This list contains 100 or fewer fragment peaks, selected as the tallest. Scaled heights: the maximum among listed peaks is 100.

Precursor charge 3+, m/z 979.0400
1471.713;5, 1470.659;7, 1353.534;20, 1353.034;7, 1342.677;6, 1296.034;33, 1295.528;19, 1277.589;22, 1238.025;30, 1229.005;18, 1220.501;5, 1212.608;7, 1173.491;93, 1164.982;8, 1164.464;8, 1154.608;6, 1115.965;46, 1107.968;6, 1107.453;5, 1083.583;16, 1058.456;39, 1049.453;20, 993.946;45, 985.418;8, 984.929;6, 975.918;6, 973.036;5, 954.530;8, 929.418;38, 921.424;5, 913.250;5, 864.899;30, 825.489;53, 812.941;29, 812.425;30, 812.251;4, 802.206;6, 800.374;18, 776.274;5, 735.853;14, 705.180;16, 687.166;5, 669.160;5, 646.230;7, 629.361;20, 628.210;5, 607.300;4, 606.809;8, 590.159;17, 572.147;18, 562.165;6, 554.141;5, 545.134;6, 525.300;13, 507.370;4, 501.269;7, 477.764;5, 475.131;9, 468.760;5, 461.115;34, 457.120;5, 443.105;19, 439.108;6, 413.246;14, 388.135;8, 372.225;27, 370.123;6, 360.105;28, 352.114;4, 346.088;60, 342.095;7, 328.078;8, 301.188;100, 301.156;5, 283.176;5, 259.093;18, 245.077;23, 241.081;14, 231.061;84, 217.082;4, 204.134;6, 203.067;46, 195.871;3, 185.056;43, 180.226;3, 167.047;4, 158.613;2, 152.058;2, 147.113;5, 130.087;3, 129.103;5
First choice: DDDDEDDEEEEEEEEEEPVKEAPGK (0.99)
Mods: none | Formula: C116H171N27O62 | Calculated monoisotopic mass: 2934.1058 Da | Mass error: -2.6 ppm | Bond coverage: 21 of 24 | From protein: Nucleolin (NCL, P19338) | Taxon: Homo sapiens | Neutral mass: 2934.098 Da | Stretches of unproven order: P18-V19
Peak assignments: y1 at 147.11, y2 at 204.13, y3 at 301.19, y4 at 372.23, y5 at 501.27, y6 at 629.36, y8 at 825.49, y8²⁺ at 413.25, y9 at 954.53, y9²⁺ at 477.76, y10 at 1083.58, y11 at 1212.61, y11²⁺ at 606.81, y13²⁺ at 735.85, y14²⁺ at 800.37, y15²⁺ at 864.90, y16²⁺ at 929.42, y17²⁺ at 993.95, y18²⁺ at 1058.46, y19²⁺ at 1115.97, y20²⁺ at 1173.49, y21²⁺ at 1238.03, y22²⁺ at 1295.53, y23²⁺ at 1353.03, b2 at 231.06, b3 at 346.09, b4 at 461.12, b5 at 590.16, b6 at 705.18, y1-H2O at 129.10, y1-NH3 at 130.09, y3-H2O at 283.18, y9-H2O²⁺ at 468.76, y17-H2O²⁺ at 984.93, y17-NH3²⁺ at 985.42, y18-H2O²⁺ at 1049.45, y19-NH3²⁺ at 1107.45, y20-H2O²⁺ at 1164.46, y20-NH3²⁺ at 1164.98, y21-H2O²⁺ at 1229.01, b3-H2O at 328.08, b4-H2O at 443.11, b5-H2O at 572.15, b6-H2O at 687.17, b7-H2O at 802.21, a2 at 203.07, a5 at 562.17, parent-H2O³⁺ at 973.04, int(DE-CO) at 217.08, int(EE-H2O) at 241.08, int(DE) at 245.08, int(EE) at 259.09, int(DDE-H2O) at 342.10, int(DDE) at 360.11, int(EEE-H2O) at 370.12, int(EEE) at 388.14, int(DDDE) at 475.13, y22²⁺ isotope at 1296.03, y23²⁺ isotope at 1353.53

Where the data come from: The analysed material came from Homo sapiens. The fragmentation method was HCD.